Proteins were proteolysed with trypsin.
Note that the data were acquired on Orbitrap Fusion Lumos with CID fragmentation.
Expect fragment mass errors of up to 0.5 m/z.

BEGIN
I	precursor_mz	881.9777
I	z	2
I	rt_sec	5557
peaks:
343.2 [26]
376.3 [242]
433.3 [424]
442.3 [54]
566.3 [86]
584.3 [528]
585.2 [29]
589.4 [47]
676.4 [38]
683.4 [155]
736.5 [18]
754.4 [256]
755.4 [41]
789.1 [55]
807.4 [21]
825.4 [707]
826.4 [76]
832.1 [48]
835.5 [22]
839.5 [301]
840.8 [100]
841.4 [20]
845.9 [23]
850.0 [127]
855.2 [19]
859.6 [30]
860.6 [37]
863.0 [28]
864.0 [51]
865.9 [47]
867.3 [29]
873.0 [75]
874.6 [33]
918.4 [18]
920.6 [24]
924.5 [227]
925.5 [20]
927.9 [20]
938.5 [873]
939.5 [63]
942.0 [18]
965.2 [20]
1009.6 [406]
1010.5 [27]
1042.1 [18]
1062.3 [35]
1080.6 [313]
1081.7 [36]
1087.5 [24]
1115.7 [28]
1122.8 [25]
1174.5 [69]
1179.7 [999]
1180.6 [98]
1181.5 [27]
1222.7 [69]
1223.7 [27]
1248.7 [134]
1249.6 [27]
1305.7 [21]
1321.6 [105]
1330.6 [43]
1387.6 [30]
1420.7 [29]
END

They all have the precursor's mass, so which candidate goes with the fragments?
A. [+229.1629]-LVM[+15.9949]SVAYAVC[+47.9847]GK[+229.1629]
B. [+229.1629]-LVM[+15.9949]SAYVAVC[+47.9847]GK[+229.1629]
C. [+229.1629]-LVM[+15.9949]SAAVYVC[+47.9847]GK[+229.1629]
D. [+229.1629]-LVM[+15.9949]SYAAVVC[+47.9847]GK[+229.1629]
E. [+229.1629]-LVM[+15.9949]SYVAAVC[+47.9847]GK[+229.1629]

Choice E, [+229.1629]-LVM[+15.9949]SYVAAVC[+47.9847]GK[+229.1629]. Series b and y, matched ions: 18 for A, 18 for B, 17 for C, 18 for D and 22 for E.

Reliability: 90%
Annotated peaks: b1 = 343.2, y1 = 376.3, y2 = 433.3, b2 = 442.3, y3-H2O = 566.3, y3 = 584.3, y3 isotope = 585.2, b3 = 589.4, b4 = 676.4, y4 = 683.4, y5 = 754.4, y5 isotope = 755.4, y6-H2O = 807.4, y6 = 825.4, y6 isotope = 826.4, b5 = 839.5, parent-H2O++ = 873.0, b6-H2O = 920.6, y7 = 924.5, y7 isotope = 925.5, b6 = 938.5, b6 isotope = 939.5, b7 = 1009.6, b7 isotope = 1010.5, b8 = 1080.6, b8 isotope = 1081.7, y8 = 1087.5, y9 = 1174.5, b9 = 1179.7, b9 isotope = 1180.6, y10 = 1321.6, b10 = 1330.6, b11 = 1387.6, y11 = 1420.7